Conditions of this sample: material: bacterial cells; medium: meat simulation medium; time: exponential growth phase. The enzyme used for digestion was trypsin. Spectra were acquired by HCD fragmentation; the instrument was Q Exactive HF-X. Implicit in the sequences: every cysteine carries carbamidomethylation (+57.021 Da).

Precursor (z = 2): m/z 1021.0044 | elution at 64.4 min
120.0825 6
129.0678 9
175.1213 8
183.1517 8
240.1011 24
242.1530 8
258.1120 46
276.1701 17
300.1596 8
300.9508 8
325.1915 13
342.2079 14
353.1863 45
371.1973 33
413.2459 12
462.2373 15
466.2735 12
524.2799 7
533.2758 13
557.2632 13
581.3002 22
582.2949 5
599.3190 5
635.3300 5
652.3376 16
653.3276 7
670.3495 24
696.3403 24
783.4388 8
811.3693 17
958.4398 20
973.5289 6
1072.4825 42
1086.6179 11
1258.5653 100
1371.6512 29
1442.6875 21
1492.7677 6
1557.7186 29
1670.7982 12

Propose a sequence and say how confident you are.
1. EQLLDAIWNFDYAGETR | 99%

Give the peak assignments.
y10 (1258.5653); b2 (258.1120); b3-H2O (353.1863); y9 (1072.4825); b3 (371.1973); y13 (1557.7186); y11 (1371.6512); y6 (696.3403); b2-H2O (240.1011); b6 (670.3495); b5-H2O (581.3002); y12 (1442.6875); y8 (958.4398); y7 (811.3693); y2 (276.1701); b6-H2O (652.3376); y4 (462.2373); int LLD (342.2079); y5 (533.2758); y14 (1670.7982); int LLDA (413.2459); b4-H2O (466.2735); int AG (129.0678); int QL (242.1530); int LDA (300.1596); y1 (175.1213); b7 (783.4388); b6-NH3 (653.3276); imm. F (120.0825)

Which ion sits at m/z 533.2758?
The ion y5 gives the peak at m/z 533.2758; it corresponds to the last 5 residues (AGETR), charge 1+.

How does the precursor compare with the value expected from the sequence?
The deviation from the calculated m/z of 1020.9867 is +17.3 ppm.

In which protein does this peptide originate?
Response regulator transcription factor (MX635_08090, A0AAW8R985, Carnobacterium divergens), residues 186 to 202; the same sequence is also encoded elsewhere (other genes: 1).

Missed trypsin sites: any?
Zero missed sites.